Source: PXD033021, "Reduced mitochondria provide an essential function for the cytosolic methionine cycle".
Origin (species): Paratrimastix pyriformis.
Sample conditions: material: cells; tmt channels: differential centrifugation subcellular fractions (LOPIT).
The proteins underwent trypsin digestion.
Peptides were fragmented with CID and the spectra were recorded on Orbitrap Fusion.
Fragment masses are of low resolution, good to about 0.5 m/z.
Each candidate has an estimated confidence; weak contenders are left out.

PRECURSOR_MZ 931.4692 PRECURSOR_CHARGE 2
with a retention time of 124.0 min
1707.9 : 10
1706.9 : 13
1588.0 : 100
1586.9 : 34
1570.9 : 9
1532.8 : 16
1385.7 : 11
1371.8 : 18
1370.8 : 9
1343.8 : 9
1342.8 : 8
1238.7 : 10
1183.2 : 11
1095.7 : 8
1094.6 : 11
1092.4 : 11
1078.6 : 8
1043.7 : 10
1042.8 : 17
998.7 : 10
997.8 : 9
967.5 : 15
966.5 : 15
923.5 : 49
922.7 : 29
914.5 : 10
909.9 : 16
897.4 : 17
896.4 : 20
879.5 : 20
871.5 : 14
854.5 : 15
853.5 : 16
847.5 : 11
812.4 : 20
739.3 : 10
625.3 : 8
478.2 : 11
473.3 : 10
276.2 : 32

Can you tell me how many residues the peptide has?
14 amino acid residues.

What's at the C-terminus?
Arginine, symbol R.

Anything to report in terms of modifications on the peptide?
Yes. Present: a TMT 6/10/11-plex tag on the N-terminus.

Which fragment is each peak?
276.2,y2
896.4,y8
478.2,b2
625.3,b3
853.5,b5
966.5,b6
1094.6,b8
1370.8,b10
1586.9,b12
879.5,y8-NH3
922.7,prec-H2O 2+
1095.7,b8 isotope

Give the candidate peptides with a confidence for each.
(tmt)-TFFNNIGAFETDTR
Match confidence: 99%
Alternative assignments: none in contention

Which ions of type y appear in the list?
y2 and y8.